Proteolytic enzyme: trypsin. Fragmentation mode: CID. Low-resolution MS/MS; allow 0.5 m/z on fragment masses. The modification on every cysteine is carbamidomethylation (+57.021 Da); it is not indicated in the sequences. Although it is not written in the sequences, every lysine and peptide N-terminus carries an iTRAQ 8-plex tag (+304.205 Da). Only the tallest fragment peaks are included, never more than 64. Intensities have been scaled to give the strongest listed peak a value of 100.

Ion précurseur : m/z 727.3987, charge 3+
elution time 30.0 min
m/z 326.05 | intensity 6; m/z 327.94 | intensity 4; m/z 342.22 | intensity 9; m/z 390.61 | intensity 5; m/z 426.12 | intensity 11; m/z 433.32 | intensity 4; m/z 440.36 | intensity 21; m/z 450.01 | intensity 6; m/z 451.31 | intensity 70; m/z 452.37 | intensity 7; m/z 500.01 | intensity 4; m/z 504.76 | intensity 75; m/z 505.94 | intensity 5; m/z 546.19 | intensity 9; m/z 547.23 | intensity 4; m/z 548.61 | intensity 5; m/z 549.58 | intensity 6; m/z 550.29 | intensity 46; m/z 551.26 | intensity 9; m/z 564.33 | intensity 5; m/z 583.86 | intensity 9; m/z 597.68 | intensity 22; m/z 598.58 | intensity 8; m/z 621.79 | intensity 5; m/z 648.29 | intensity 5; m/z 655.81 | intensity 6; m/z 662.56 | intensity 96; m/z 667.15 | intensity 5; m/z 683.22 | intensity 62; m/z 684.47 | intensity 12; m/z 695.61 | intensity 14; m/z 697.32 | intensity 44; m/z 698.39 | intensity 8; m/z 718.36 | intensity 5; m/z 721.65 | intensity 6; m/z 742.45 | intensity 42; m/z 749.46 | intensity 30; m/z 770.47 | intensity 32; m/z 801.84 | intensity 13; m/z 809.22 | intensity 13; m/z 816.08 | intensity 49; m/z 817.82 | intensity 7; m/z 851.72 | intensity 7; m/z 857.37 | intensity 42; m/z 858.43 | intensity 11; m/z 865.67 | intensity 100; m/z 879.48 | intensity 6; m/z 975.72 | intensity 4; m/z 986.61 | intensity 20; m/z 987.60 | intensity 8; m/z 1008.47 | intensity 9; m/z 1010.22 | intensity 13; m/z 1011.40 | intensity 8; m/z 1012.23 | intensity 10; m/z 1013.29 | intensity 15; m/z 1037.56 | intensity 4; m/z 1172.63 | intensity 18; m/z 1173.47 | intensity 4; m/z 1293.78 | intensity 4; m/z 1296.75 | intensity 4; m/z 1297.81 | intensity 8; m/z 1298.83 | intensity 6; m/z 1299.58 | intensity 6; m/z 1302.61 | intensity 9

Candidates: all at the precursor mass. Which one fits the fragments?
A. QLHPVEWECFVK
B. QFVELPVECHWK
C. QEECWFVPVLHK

QLHPVEWECFVK, option A. Looking at matched b and y ions, we get 22 for A, 3 for B and 5 for C.

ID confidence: 0.99
Peaks accounted for:
865.67 b11 2+
662.56 b8 2+
504.76 b6 2+
451.31 y1
683.22 b3
816.08 b10 2+
550.29 y2
697.32 y3
857.37 y4
742.45 b9 2+
749.46 y9 2+
597.68 b7 2+
440.36 b5 2+
986.61 y5
1172.63 y6
809.22 y10-H2O 2+ or y10-NH3 2+
858.43 y4 13C
551.26 y2 13C
546.19 b2
342.22 b3 2+
1008.47 b6
987.60 y5 13C
698.39 y3 13C
817.82 y10 2+
452.37 y1 13C
879.48 b5
390.61 b4 2+
1173.47 y6 13C
547.23 b2 13C